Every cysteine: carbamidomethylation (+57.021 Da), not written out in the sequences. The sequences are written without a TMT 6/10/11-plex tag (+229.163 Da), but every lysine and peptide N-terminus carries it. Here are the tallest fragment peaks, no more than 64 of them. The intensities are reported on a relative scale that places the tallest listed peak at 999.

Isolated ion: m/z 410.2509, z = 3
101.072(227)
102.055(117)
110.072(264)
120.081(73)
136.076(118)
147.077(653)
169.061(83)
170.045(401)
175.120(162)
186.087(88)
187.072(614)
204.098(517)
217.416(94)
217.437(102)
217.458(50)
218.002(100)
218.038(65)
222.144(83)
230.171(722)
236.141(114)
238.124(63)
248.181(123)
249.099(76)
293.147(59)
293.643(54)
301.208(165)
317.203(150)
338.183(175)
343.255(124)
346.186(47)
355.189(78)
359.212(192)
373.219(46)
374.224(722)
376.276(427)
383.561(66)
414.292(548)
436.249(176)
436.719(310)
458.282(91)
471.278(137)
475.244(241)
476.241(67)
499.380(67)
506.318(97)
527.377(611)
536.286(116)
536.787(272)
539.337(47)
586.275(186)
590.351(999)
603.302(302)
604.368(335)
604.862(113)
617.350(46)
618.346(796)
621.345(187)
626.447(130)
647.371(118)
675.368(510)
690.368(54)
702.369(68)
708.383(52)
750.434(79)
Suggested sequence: ALLVQHYR, very high
Formula: C54[13C]4H94N15[15N]O13
Calculated mass: 1227.7291 Da
Mass error: +1.5 ppm
Cleavages seen: 7 of 7
Precursor neutral mass: 1227.731 Da
Order not fixed by the main ion series: none
Marked peaks:
101.072(227) = Q immonium
102.055(117) = ?
110.072(264) = H immonium
120.081(73) = ?
136.076(118) = Y immonium
147.077(653) = ?
169.061(83) = ?
170.045(401) = ?
175.120(162) = y_1
186.087(88) = ?
187.072(614) = ?
204.098(517) = ?
217.416(94) = ?
217.437(102) = ?
217.458(50) = ?
218.002(100) = ?
218.038(65) = ?
222.144(83) = ?
230.171(722) = cleaved tag
236.141(114) = ?
238.124(63) = y_3 2+
248.181(123) = ?
249.099(76) = ?
293.147(59) = ?
293.643(54) = y_4-NH3 2+
301.208(165) = b_1
317.203(150) = ?
338.183(175) = y_2
343.255(124) = ?
346.186(47) = ?
355.189(78) = ?
359.212(192) = ?
373.219(46) = ?
374.224(722) = ?
376.276(427) = ?
383.561(66) = ?
414.292(548) = b_2
436.249(176) = ?
436.719(310) = ?
458.282(91) = ?
471.278(137) = ?
475.244(241) = y_3
476.241(67) = ?
499.380(67) = a_3
506.318(97) = ?
527.377(611) = b_3
536.286(116) = ?
536.787(272) = ?
539.337(47) = ?
586.275(186) = y_4-NH3
590.351(999) = ?
603.302(302) = y_4
604.368(335) = ?
604.862(113) = ?
617.350(46) = ?
618.346(796) = ?
621.345(187) = ?
626.447(130) = b_4
647.371(118) = ?
675.368(510) = ?
690.368(54) = ?
702.369(68) = y_5
708.383(52) = ?
750.434(79) = ?

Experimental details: Species sampled: Rattus norvegicus. Peptides were generated by digestion with trypsin. Instrument: Q Exactive HF (fragmentation by HCD).